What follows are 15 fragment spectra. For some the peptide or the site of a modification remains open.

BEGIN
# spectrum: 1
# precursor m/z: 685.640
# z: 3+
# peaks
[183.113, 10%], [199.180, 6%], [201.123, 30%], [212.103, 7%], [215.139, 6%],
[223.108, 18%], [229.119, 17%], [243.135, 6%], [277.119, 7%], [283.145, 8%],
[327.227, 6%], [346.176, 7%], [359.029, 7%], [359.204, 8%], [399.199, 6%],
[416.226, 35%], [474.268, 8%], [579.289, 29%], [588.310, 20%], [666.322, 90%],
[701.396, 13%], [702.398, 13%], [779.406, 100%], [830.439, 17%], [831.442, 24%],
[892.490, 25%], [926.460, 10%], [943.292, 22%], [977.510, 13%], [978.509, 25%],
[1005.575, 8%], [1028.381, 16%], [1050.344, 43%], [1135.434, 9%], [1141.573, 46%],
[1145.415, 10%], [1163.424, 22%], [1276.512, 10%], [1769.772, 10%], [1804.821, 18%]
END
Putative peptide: YSLEDFQNIIISYGPSR with an iron(III) ion in place of three protons (+52.911 Da); the site is not settled, probability 90%
Protein's organism: Saccharomyces cerevisiae | Neutral mass: 2053.898 Da
Ion assignments: 359.204 (y3); 416.226 (y4); 579.289 (y5); 666.322 (y6); 779.406 (y7); 892.490 (y8); 1005.575 (y9); 1804.821 (y15); 1050.344 (b8); 1163.424 (b9); 1276.512 (b10); 399.199 (y4-NH3); 346.176 (b3-H2O); 1145.415 (b9-H2O); 223.108 (a2); 1135.434 (a9); 183.113 (SL-H2O internal); 201.123 (SL internal)

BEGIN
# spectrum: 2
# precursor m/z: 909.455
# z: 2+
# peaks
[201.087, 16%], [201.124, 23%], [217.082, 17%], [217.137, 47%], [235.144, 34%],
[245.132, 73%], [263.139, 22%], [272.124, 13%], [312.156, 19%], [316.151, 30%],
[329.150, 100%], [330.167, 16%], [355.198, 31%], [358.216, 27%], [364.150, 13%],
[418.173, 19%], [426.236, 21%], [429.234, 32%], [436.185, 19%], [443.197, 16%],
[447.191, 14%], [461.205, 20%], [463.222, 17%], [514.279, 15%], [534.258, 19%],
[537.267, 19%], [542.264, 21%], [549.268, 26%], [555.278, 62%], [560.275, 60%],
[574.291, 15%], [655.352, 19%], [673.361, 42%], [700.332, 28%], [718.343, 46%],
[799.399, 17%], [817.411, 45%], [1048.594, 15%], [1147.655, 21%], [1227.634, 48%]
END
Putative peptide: IMISEVPSVAAEYVYF, probability 90%
Theoretical neutral mass: 1816.8957 Da | Bonds covered: 6 of 15 | Protein's organism: Saccharomyces cerevisiae | Neutral mass: 1816.895 Da | Stretches of unproven order: I1-M2, S4-E5, P7-E12, Y13-V14, Y15-F16
Ion assignments: 329.150 (y2); 245.132 (b2); 358.216 (b3); 574.291 (b5); 673.361 (b6); 1227.634 (b12); 655.352 (b6-H2O); 217.137 (a2); 272.124 (AAE internal); 312.156 (ISE-H2O internal); 316.151 (SEV internal); 330.167 (ISE internal); 355.198 (PSVA internal); 364.150 (AEY internal); 426.236 (PSVAA internal); 429.234 (ISEV internal); 461.205 (MISE internal); 463.222 (AEYV internal); 555.278 (PSVAAE internal)

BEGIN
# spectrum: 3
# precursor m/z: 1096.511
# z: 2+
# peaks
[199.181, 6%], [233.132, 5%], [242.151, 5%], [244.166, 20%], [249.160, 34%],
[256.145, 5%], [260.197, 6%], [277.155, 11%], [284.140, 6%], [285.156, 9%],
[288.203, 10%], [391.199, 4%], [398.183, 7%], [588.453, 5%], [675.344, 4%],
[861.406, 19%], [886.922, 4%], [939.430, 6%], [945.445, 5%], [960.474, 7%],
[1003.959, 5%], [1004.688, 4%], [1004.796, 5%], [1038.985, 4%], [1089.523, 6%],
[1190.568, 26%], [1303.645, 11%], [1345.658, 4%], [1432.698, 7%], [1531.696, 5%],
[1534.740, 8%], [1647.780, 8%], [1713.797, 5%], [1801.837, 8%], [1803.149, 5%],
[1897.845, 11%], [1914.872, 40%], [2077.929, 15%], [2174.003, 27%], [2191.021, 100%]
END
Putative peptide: M[+15.9949]LPWN[+0.9840]TEITEVGETGNDIR, probability 80%; alternatively M[+15.9949]LPWNTEITEVGETGNDIR selected as M+1, probability 5%
Protein's organism: Saccharomyces cerevisiae | Neutral mass: 2191.007 Da
Ion assignments, taking the likeliest candidate: 288.203 (y2); 675.344 (y6); 861.406 (y8); 960.474 (y9); 1089.523 (y10); 1190.568 (y11); 1303.645 (y12); 1432.698 (y13); 1914.872 (y17-NH3); 233.132 (a2)

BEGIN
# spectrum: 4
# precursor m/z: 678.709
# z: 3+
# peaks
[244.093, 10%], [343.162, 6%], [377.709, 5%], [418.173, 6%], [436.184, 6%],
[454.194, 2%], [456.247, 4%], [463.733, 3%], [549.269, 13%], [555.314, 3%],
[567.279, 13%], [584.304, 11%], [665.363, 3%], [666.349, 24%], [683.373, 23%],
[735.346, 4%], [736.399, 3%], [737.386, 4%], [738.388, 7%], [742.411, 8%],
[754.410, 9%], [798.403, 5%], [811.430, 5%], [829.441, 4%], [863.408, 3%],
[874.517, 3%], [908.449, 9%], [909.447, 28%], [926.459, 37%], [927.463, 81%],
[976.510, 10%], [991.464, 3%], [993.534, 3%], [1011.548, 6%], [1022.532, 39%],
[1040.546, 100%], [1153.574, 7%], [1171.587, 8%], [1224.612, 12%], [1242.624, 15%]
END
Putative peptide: LNAIAFVNTIFSPPQVSSK selected as M+1, probability 60%
Neutral mass: 2033.105 Da (M+1 peak)
Ion assignments: 742.411 (y7); 829.441 (y8); 976.510 (y9); 811.430 (y15²⁺)

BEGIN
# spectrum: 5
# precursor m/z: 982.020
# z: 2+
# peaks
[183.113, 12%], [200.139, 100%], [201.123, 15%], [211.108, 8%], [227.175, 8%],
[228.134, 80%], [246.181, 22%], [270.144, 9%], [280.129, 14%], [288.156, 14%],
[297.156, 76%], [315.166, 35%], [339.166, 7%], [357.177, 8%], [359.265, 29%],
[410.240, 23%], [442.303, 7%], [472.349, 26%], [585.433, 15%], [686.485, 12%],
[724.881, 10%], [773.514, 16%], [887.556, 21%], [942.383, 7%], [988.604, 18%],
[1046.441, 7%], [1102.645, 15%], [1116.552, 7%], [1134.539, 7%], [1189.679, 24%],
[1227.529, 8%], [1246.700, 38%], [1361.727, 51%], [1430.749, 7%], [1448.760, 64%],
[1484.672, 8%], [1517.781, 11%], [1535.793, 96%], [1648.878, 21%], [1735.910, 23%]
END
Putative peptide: NISLSSN[+0.9840]GSNTNSTIILVK, probability 99%
Theoretical neutral mass: 1962.0269 Da | Bonds covered: 16 of 18 | Protein's organism: Saccharomyces cerevisiae | Neutral mass: 1962.025 Da | Stretches of unproven order: N1-I2, V18-K19
Ion assignments: 246.181 (y2); 359.265 (y3); 472.349 (y4); 585.433 (y5); 686.485 (y6); 773.514 (y7); 887.556 (y8); 988.604 (y9); 1102.645 (y10); 1189.679 (y11); 1246.700 (y12); 1361.727 (y13); 1448.760 (y14); 724.881 (y14²⁺); 1535.793 (y15); 1648.878 (y16); 1735.910 (y17); 228.134 (b2); 315.166 (b3); 1430.749 (y14-H2O); 1517.781 (y15-H2O); 211.108 (b2-NH3); 297.156 (b3-H2O); 410.240 (b4-H2O); 200.139 (a2); 183.113 (IS-H2O internal); 201.123 (IS internal); 227.175 (II internal); 270.144 (SLS-H2O internal); 288.156 (SLS internal)

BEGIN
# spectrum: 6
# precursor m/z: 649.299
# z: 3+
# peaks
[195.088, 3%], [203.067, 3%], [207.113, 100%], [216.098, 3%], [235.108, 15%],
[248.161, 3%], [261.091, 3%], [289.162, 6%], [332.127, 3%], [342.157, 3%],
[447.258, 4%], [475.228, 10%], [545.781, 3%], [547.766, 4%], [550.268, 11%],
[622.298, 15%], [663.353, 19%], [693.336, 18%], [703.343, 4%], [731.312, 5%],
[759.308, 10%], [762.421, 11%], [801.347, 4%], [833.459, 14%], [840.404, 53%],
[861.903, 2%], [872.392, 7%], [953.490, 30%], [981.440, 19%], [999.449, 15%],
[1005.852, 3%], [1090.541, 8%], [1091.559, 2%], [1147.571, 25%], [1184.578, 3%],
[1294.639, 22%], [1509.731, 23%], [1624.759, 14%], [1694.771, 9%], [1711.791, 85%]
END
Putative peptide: SFSDSQFGHIFAFGENR, probability 99%
Theoretical neutral mass: 1944.8755 Da | Bonds covered: 12 of 16 | Protein's organism: Saccharomyces cerevisiae | Neutral mass: 1944.875 Da | Stretches of unproven order: S1-F2, S5-Q6, G14-E15, N16-R17
Ion assignments: 289.162 (y2); 475.228 (y4); 622.298 (y5); 693.336 (y6); 840.404 (y7); 953.490 (y8); 1090.541 (y9); 545.781 (y9²⁺); 1147.571 (y10); 1294.639 (y11); 1509.731 (y13); 1624.759 (y14); 1711.791 (y15); 235.108 (b2); 703.343 (y12-NH3²⁺); 1694.771 (y15-NH3); 207.113 (a2); 195.088 (GH internal); 203.067 (SD internal); 216.098 (SQ internal); 342.157 (FGH internal)

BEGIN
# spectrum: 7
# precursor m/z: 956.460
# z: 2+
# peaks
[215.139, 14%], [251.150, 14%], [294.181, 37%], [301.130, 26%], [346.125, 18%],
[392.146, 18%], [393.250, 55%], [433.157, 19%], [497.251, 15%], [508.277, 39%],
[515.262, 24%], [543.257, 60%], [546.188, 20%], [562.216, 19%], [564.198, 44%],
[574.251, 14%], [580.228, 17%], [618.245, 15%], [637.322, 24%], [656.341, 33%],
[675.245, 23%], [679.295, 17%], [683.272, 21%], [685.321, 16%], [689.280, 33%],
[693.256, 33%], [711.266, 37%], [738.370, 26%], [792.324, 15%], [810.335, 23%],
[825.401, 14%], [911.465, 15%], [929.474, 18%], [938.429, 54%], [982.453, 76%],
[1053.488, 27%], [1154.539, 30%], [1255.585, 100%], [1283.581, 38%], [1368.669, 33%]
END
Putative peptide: EIYHITTAPAEFEDFK selected as M+1, probability 90%
Theoretical neutral mass: 1909.9098 Da | Bonds covered: 7 of 15 | Protein's organism: Saccharomyces cerevisiae | Neutral mass: 1910.905 Da (M+1 peak) | Stretches of unproven order: E1-H4, P9-E11, F12-D14, F15-K16
Ion assignments: 294.181 (y2); 685.321 (y5); 982.453 (y8); 1053.488 (y9); 1154.539 (y10); 1255.585 (y11); 1368.669 (y12); 543.257 (b4); 656.341 (b5); 929.474 (b8); 911.465 (b8-H2O); 215.139 (a2); 515.262 (a4); 392.146 (FED internal); 574.251 (PAEFE internal); 689.280 (PAEFED internal)

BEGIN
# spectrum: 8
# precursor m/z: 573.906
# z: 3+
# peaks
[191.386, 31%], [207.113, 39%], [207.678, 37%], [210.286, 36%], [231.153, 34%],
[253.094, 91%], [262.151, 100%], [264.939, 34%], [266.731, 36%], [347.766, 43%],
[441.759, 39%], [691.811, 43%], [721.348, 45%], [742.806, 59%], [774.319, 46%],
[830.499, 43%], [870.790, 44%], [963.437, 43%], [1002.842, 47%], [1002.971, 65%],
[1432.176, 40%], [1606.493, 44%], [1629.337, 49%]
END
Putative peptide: DHQSSEEDASEKDSR, probability 60%
Neutral mass: 1718.696 Da
Ion assignments: 262.151 (y2); 721.348 (y6); 253.094 (b2)

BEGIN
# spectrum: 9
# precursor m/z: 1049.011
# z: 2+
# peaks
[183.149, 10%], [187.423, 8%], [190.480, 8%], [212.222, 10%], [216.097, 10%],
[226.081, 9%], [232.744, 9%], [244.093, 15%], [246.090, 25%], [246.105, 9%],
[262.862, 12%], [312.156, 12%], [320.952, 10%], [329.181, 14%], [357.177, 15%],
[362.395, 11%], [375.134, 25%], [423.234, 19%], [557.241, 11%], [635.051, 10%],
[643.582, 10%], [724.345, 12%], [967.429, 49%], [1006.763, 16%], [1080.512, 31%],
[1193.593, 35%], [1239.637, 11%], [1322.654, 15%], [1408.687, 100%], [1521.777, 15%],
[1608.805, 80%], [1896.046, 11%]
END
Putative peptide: MNELSLSQLLNEWDTFR selected as M+1, probability 99%
Theoretical neutral mass: 2095.0044 Da | Bonds covered: 10 of 16 | Protein's organism: Saccharomyces cerevisiae | Neutral mass: 2096.007 Da (M+1 peak) | Stretches of unproven order: M1-N2, S7-Q8, N11-E12, W13-D14, T15-R17
Ion assignments: 423.234 (y3); 724.345 (y5); 967.429 (y7); 1080.512 (y8); 1193.593 (y9); 1408.687 (y11); 1521.777 (y12); 1608.805 (y13); 246.090 (b2); 375.134 (b3); 557.241 (b5-H2O); 216.097 (SQ internal); 226.081 (NE-H2O internal); 244.093 (NE internal); 329.181 (LSQ internal); 357.177 (NEL internal)

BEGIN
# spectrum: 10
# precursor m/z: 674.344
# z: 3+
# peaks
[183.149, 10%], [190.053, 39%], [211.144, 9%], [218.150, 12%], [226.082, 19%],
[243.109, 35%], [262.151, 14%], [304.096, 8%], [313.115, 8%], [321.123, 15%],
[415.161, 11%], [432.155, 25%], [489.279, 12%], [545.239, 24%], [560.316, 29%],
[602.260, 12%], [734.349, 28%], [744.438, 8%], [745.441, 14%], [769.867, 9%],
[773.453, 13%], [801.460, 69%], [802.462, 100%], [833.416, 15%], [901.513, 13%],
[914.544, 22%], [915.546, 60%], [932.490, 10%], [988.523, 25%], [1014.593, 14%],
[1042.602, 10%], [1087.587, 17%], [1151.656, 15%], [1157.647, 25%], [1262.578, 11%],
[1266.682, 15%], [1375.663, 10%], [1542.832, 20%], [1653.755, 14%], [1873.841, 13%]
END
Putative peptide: ENSFYIDHLQLNQSIAK selected as M+1, probability 90%
Theoretical neutral mass: 2019.0062 Da | Bonds covered: 7 of 16 | Protein's organism: Saccharomyces cerevisiae | Neutral mass: 2020.010 Da (M+1 peak) | Stretches of unproven order: E1-F4, Y5-I6, L11-I15, A16-K17
Ion assignments: 218.150 (y2); 773.453 (y7); 901.513 (y8); 1014.593 (y9); 1151.656 (y10); 1266.682 (y11); 1542.832 (y13); 226.082 (b2-H2O); 313.115 (b3-H2O)

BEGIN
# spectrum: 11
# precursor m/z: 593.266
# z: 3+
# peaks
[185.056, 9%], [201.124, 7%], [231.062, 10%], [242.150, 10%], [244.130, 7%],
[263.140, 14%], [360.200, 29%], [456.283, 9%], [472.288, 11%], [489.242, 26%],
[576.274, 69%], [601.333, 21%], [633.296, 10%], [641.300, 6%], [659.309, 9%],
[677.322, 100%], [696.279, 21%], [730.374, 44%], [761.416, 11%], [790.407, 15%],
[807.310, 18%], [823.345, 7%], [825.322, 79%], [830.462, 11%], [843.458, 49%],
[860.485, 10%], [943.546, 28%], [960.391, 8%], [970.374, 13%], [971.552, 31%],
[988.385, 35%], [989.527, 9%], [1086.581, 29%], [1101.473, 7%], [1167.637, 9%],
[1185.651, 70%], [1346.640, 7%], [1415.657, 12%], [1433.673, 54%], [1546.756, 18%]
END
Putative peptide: DDISIQEYLTSEANR and an aluminium ion in place of three protons (+23.958 Da), position not fixed by the fragments, probability 90%
Protein's organism: Saccharomyces cerevisiae | Neutral mass: 1776.776 Da
Ion assignments: 360.200 (y3); 489.242 (y4); 576.274 (y5); 677.322 (y6); 790.407 (y7); 231.062 (b2); 825.322 (b7); 988.385 (b8); 1101.473 (b9); 659.309 (y6-H2O); 807.310 (b7-H2O); 970.374 (b8-H2O); 960.391 (a8); 201.124 (IS internal); 242.150 (IQ internal)

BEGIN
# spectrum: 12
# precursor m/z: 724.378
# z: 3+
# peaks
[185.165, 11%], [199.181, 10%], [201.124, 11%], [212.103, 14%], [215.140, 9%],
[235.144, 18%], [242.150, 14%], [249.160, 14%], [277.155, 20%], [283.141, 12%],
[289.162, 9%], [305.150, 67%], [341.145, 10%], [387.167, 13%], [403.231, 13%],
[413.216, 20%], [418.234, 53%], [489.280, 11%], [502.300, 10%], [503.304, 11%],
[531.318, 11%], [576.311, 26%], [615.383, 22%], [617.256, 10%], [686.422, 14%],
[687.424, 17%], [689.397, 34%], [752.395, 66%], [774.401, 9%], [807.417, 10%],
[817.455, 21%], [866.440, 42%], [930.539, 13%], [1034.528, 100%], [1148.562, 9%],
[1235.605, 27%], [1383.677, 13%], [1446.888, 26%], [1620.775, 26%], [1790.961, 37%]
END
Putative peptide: IYFTVPNEFEIQLSTVNR selected as M+1, probability 90%
Theoretical neutral mass: 2169.1106 Da | Bonds covered: 7 of 17 | Protein's organism: Saccharomyces cerevisiae | Neutral mass: 2170.112 Da (M+1 peak) | Stretches of unproven order: I1-Y2, F3-E10, T15-V16, N17-R18
Ion assignments: 289.162 (y2); 489.280 (y4); 576.311 (y5); 689.397 (y6); 817.455 (y7); 930.539 (y8); 277.155 (b2); 249.160 (a2)

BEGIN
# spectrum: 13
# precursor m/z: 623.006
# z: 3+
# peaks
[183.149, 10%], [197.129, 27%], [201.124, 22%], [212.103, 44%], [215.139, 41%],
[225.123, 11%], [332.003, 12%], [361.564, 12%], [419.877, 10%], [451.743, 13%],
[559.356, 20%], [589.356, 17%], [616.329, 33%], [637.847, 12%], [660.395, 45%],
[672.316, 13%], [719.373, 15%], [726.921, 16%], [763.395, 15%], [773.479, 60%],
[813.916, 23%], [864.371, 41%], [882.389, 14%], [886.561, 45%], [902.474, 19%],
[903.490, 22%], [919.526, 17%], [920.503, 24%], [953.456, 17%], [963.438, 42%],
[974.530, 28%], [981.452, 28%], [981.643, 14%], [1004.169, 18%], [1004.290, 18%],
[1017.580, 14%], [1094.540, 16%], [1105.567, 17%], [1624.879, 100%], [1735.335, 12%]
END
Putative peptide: EIGDGTTSVVIIASELLK, carrying a sodium ion in place of a proton (+21.982 Da) at an undetermined site, probability 40%
Neutral mass: 1865.996 Da
Ion assignments: 589.356 (y5); 660.395 (y6); 773.479 (y7); 886.561 (y8); 1624.879 (y16); 882.389 (b9); 981.452 (b10); 1094.540 (b11); 225.123 (b2-H2O); 864.371 (b9-H2O); 963.438 (b10-H2O); 215.139 (a2); 953.456 (a10)

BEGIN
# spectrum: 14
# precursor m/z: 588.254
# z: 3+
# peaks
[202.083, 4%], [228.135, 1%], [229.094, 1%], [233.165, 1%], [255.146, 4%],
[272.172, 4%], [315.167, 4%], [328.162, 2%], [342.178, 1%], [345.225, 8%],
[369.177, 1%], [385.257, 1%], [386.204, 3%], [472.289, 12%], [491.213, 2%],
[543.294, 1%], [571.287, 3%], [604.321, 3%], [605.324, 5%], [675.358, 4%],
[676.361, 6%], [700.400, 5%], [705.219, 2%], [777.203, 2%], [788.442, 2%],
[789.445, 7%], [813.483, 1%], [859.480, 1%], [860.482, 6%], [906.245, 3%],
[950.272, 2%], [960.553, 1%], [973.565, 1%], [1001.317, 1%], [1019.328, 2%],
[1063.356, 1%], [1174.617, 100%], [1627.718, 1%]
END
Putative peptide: ADTIDHDELIDSIPR, carrying an iron(III) ion in place of three protons (+52.911 Da) at an undetermined site, probability 40%
Neutral mass: 1761.740 Da
Ion assignments: 272.172 (y2); 385.257 (y3); 472.289 (y4); 700.400 (y6); 813.483 (y7); 950.272 (b8); 1063.356 (b9); 255.146 (y2-NH3); 228.135 (y4-NH3²⁺)

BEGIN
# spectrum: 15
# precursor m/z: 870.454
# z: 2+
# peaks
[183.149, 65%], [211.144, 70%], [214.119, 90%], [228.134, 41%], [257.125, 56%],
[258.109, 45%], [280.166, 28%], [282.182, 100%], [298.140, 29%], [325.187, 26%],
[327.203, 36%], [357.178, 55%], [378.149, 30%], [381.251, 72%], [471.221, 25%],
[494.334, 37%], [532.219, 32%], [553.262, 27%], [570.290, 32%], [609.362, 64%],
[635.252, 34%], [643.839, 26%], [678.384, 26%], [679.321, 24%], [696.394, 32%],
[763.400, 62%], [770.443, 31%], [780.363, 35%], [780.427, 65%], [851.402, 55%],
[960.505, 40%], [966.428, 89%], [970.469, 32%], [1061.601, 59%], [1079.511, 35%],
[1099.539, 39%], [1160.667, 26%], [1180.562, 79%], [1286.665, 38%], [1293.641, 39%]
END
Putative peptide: NTANMIDPLPLSVVQQ, probability 60%
Neutral mass: 1738.893 Da
Ion assignments: 770.443 (y7); 532.219 (b5); 970.469 (b9); 257.125 (y2-H2O); 258.109 (y2-NH3); 357.178 (y3-NH3)

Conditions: Source species: Saccharomyces cerevisiae. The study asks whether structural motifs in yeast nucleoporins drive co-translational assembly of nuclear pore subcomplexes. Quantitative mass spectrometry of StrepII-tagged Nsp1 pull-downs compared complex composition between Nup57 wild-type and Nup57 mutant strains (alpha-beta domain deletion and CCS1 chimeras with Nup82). Enzyme used for proteolysis: trypsin. The data come from Orbitrap Fusion Lumos. Fragment m/z values are singly charged equivalents where a charge could be assigned, and as recorded otherwise.